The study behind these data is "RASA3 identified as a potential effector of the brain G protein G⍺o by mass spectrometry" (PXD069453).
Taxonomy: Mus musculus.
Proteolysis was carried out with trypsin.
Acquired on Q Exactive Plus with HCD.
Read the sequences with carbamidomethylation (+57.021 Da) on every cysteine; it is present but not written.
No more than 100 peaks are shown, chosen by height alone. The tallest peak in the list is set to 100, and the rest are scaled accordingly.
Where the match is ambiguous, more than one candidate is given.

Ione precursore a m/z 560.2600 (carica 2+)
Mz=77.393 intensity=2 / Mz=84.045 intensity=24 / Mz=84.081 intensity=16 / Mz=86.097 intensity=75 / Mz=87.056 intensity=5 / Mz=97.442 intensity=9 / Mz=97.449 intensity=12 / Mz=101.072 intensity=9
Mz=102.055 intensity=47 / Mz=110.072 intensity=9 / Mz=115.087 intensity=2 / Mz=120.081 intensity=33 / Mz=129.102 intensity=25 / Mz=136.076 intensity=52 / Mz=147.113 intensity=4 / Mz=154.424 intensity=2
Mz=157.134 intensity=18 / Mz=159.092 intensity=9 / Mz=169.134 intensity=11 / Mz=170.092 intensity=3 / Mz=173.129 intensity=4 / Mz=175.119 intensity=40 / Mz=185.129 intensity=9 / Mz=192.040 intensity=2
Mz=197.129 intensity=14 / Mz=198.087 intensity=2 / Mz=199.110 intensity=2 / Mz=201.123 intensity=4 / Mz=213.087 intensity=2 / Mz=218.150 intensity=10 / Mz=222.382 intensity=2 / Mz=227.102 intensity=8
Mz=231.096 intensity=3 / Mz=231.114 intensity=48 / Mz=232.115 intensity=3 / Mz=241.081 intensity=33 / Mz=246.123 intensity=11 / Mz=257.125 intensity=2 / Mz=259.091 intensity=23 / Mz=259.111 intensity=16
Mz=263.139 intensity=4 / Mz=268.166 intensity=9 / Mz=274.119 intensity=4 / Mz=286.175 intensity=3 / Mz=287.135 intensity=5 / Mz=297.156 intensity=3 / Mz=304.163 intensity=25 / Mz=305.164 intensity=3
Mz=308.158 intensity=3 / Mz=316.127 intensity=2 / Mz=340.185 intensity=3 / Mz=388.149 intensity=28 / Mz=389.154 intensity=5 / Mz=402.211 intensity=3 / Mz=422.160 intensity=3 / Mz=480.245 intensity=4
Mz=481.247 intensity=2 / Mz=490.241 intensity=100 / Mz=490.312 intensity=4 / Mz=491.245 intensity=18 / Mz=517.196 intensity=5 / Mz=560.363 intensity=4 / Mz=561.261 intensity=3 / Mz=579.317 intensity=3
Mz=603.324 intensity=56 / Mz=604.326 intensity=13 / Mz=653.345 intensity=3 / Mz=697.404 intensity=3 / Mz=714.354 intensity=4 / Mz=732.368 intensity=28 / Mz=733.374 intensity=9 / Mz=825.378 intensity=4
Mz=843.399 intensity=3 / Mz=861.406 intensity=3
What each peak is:
a1	84.05
immonium L/I	86.10
immonium Q	101.07
immonium E	102.06
immonium F	120.08
immonium W	159.09
y1	175.12
int. EE-CO	231.10
a2	231.11
a2 isotope	232.12
int. EE-H2O	241.08
int. EE	259.09
b2	259.11
y2-NH3	287.14
y2	304.16
y2 isotope	305.16
int. WE	316.13
b3	388.15
b3 isotope	389.15
y3	490.24
y3 isotope	491.25
b4	517.20
y4	603.32
y4 isotope	604.33
y5-H2O	714.35
y5	732.37
y5 isotope	733.37
y6-H2O	843.40
y6	861.41
Plausible peptides:
1. [Gln->pyro-Glu]-QFEEIWER, probability 99%
Chemical formula: C52H70N12O16
Calculated mass: 1118.5033 Da
Precursor error: +1.9 ppm
Explained intensity: 68%
Bond coverage: 6 of 7
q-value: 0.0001
Source protein: Unconventional myosin-VI (Myo6, Q64331)
Protein's organism: Mus musculus
Measured neutral mass: 1118.505 Da